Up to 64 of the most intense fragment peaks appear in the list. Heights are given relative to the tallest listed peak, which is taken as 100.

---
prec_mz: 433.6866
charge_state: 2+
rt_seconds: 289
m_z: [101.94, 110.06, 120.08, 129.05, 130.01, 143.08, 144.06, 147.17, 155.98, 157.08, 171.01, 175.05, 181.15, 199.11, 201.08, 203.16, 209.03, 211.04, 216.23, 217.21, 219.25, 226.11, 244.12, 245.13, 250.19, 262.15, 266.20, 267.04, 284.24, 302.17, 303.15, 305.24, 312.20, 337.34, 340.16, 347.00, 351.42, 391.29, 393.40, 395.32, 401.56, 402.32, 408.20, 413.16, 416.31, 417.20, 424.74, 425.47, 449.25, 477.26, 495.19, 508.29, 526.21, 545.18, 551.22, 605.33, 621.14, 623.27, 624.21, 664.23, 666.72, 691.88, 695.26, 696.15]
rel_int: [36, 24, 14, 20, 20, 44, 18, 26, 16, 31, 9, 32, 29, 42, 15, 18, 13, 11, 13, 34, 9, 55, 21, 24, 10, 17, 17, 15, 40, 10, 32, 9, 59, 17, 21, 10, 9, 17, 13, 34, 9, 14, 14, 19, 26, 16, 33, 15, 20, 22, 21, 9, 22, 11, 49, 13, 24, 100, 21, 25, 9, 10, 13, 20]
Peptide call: SDLC[Carbamidomethyl]ESR (95%)
Molecular formula: C32H55N11O15S
Theoretical neutral mass: 865.3600 Da
Error: -1.5 ppm
Protein match: Pericentrin (PCNT, O95613)
Observed mass: 865.359 Da
Residues whose order the peaks leave open: S1-D2, S6-R7
Peak assignments: 157.08 y1-H2O, 175.05 y1 or a2, 203.16 b2, 244.12 y2-H2O, 262.15 y2, 391.29 y3, 424.74 prec-H2O²⁺, 551.22 y4, 664.23 y5

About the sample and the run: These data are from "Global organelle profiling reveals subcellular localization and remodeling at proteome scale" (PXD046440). The study's record names Homo sapiens and Human coronavirus OC43. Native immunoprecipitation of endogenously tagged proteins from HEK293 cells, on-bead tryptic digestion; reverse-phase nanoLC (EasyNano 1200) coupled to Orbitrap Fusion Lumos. Sample details: strain: HEK293; material: cells. The digesting enzyme was trypsin. Fragmentation: HCD; instrument: Orbitrap Fusion Lumos. Fragments were measured at unit resolution, so match them within 0.5 m/z.